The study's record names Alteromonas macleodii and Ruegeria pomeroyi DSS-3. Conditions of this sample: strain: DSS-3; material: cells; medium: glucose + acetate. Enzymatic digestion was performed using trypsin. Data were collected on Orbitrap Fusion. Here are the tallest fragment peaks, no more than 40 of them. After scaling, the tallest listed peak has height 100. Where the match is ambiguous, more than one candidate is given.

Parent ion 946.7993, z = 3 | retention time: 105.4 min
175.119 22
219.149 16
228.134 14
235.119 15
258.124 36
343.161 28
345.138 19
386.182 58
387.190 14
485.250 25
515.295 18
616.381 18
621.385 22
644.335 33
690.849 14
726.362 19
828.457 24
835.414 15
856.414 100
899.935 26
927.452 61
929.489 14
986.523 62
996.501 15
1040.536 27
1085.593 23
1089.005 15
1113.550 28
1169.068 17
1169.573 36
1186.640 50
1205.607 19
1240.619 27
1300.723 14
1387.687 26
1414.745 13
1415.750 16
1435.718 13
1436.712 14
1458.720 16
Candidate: AWQVQPHPDLAHAFAEIAPDETPAAR
Posterior probability: 0.99
Also possible: nothing close
Calculated monoisotopic mass: 2837.3885 Da; Mass error: -4.4 ppm; Bonds covered: 15 of 25; Protein: HemY domain protein (SPO3851, Q5LLS0); Taxon: Ruegeria pomeroyi; Stretches of unproven order: A1-W2, P6-H7, P8-H12, P19-D20, T22-A25
Explained peaks: 175.119 y1, 228.134 int. QV, 235.119 int. PH, 258.124 b2, 386.182 b3, 485.250 b4, 515.295 y5, 644.335 y6, 690.849 b12++, 726.362 b13++, 835.414 b15++, 856.414 y8, 899.935 b16++, 927.452 y9, 996.501 y19++, 1040.536 y10, 1113.550 y21++, 1169.068 y22-NH3++, 1169.573 y11, 1240.619 y12, 1387.687 y13, 1458.720 y14
Probable co-eluting peptide: FVSAADITVGTPDISLAGR, charge 2, m/z 945.50; its peaks: 616.381 y6, 828.457 y8, 986.523 y10, 1085.593 y11, 1186.640 y12, 1414.745 y14